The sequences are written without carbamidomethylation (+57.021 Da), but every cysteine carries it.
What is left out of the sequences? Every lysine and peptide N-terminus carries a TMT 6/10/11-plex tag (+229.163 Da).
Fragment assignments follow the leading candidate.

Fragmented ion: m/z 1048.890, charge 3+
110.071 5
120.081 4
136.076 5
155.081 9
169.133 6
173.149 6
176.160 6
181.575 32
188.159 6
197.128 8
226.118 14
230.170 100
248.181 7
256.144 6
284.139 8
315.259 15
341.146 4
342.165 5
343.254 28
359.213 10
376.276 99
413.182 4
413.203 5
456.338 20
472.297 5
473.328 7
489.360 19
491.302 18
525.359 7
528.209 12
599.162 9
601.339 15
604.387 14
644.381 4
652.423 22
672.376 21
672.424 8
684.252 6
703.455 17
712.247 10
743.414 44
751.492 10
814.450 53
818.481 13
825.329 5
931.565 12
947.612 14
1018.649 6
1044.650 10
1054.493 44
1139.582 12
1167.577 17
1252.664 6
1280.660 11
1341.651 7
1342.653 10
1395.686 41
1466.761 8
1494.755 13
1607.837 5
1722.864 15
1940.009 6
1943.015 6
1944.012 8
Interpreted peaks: 376.276: y_1 | 489.360: y_2 | 652.423: y_3 | 751.492: y_4 | 947.612: y_6 | 1018.649: y_7 | 359.213: b_1 | 472.297: b_2 | 601.339: b_3 | 672.376: b_4 | 743.414: b_5 | 814.450: b_6 | 1341.651: b_10 | 644.381: a_4 | 226.118: internal PGA | 341.146: internal DPGA | 413.182: internal PWE | 528.209: internal PWED | 136.076: imm(Y) | 230.170: tag ion | 1342.653: b_10 iso1
Best hit: ELEAAAPWEDPGALASSSDAPVVYLK
Certainty: very high
Could also be: none found
Modified residues: only the fixed ones; Theoretical neutral mass: 3143.6432 Da; Intensity explained: 49%; Bond coverage: 13 of 25; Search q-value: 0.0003; Protein match: Diacylglycerol kinase gamma (Dgkg, Q91WG7); Position in protein: 134-159; Protein's organism: Mus musculus; Neutral mass: 3143.648 Da

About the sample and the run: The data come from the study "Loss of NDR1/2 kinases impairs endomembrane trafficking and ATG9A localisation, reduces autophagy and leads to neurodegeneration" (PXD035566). This sample is of Mus musculus origin. Proteins were digested with trypsin. Instrument: Orbitrap Eclipse; fragmentation: HCD.